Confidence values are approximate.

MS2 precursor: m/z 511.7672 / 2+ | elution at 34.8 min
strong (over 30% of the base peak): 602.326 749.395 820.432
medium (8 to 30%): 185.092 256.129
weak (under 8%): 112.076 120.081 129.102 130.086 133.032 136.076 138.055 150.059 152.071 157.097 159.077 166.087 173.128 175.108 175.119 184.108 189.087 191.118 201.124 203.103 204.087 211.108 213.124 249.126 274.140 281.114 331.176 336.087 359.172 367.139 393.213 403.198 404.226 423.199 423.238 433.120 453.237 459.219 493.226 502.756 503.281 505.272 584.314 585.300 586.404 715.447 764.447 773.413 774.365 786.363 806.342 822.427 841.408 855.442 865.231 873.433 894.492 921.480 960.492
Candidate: TTAFPTTQR
Match probability: 99%
Mods: none
Molecular formula: C44H71N13O15
Calculated mass: 1021.5193 Da
Precursor mass error: +0.6 ppm
Residues whose order the peaks leave open: T7-Q8
What each peak is: F immonium = 120.081 | a2 = 175.108 | y1 = 175.119 | b2-H2O = 185.092 | b2 = 203.103 | b3-H2O = 256.129 | b3 = 274.140 | b4-H2O = 403.198 | y3 = 404.226 | y4 = 505.272 | y5-H2O = 584.314 | y5-NH3 = 585.300 | y5 = 602.326 | y6 = 749.395 | y7 = 820.432 | y8 = 921.480

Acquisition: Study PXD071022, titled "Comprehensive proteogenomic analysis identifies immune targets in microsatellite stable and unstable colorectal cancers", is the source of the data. The sample analysed here came from Homo sapiens. Sample conditions: material: primary tumor tissue (colon); clinical group: colorectal adenocarcinoma; extract: HLA class I peptides (W6/32 immunoprecipitation). These peptides were analyzed without prior protease digestion. Analysis was carried out on Orbitrap Ascend.